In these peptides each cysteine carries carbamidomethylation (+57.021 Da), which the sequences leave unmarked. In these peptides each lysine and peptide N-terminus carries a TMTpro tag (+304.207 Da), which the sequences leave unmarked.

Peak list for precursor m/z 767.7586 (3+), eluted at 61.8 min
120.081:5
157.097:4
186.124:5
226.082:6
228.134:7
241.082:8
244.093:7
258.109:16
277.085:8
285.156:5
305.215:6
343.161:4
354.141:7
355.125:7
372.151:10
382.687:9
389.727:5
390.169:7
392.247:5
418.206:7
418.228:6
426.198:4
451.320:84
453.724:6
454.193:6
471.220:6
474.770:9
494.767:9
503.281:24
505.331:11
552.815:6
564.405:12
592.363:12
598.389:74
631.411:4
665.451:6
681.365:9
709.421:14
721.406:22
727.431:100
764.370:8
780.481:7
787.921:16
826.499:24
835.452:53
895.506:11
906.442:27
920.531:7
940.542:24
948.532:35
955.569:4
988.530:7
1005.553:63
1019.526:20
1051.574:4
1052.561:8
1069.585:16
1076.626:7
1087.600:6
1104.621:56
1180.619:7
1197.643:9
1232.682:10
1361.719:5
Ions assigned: 451.320 -> y1, 598.389 -> y2, 727.431 -> y3, 826.499 -> y4, 940.542 -> y5, 1069.585 -> y6, 1197.643 -> y7, 392.247 -> b1, 505.331 -> b2, 592.363 -> b3, 721.406 -> b4, 835.452 -> b5, 948.532 -> b6, 1005.553 -> b7, 1104.621 -> b8, 1232.682 -> b9, 1361.719 -> b10, 709.421 -> y3-H2O, 1051.574 -> y6-H2O, 1052.561 -> y6-NH3, 1180.619 -> y7-NH3, 988.530 -> b7-NH3, 1087.600 -> b8-NH3, 920.531 -> a6, 1076.626 -> a8, 157.097 -> internal-GV, 226.082 -> internal-EN-H2O, 228.134 -> internal-NL, 244.093 -> internal-EN, 258.109 -> internal-QE, 285.156 -> internal-NLG, 343.161 -> internal-ENV, 354.141 -> internal-QEN-H2O, 372.151 -> internal-QEN, 471.220 -> internal-VQEN, 120.081 -> F immonium, 305.215 -> tag ion
Proposed sequence: SLSENLGVQENVEFK, 99%
PTMs: only the fixed ones
Elemental formula: C89[13C]14H167N21[15N]4O33
Error: +1.3 ppm
Intensity explained: 75%
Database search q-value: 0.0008
Taxon: Mus musculus
Precursor neutral mass: 2300.254 Da
Residues whose order the peaks leave open: none

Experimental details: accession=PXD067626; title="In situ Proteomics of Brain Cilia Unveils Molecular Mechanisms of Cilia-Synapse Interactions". The sample was taken from Mus musculus. Sample conditions: extract: streptavidin-enriched biotinylated proteins. Digestion protease: trypsin. Precursor fragmentation: HCD.